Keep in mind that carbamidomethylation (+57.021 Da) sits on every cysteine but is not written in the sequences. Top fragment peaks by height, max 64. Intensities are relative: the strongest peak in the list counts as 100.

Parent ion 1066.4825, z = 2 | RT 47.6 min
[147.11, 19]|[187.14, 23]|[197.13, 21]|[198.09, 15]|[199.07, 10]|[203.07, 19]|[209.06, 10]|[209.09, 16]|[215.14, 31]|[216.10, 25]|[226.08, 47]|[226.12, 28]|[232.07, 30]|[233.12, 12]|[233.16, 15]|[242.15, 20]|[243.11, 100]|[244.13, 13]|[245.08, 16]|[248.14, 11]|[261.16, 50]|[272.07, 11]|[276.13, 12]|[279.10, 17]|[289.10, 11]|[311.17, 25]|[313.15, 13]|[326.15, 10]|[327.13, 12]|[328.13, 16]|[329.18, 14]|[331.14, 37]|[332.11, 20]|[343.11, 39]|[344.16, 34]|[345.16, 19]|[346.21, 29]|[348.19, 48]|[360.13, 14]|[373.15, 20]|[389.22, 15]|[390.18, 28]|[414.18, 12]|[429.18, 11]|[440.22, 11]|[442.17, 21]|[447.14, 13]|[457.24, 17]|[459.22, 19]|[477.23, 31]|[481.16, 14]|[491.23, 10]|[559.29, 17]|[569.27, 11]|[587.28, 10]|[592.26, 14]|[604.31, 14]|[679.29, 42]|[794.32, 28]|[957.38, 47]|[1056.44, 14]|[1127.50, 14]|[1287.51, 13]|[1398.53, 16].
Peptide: LTNQFLQCAVYDSDESNK [0.99]
Modifications: only the fixed ones; Chemical formula: C90H138N24O34S; Theoretical neutral mass: 2130.9528 Da; Explained intensity: 53%; Cleavages seen: 15 of 17; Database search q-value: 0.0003; Neutral mass: 2130.950 Da
Marked peaks: {"y1": 147.11, "a2": 187.14, "b2-H2O": 197.13, "b2": 215.14, "y2-NH3": 244.13, "y2": 261.16, "b3-H2O": 311.17, "int. TNQ-H2O": 326.15, "b3": 329.18, "int. CAV": 331.14, "int. SDE": 332.11, "int. TNQ": 344.16, "y3": 348.19, "int. QCA": 360.13, "int. QFL": 389.22, "int. NQF": 390.18, "b4-NH3": 440.22, "int. DSDE": 447.14, "b4": 457.24, "y4-H2O": 459.22, "y4": 477.23, "int. YDSD": 481.16, "int. TNQF": 491.23, "b5-NH3": 587.28, "y5": 592.26, "b5": 604.31, "y6": 679.29, "y7": 794.32, "y8": 957.38, "y9": 1056.44, "y10": 1127.50, "y11": 1287.51, "y12-NH3": 1398.53}

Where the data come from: Proteins were cut into peptides with trypsin. Fragmentation method: HCD.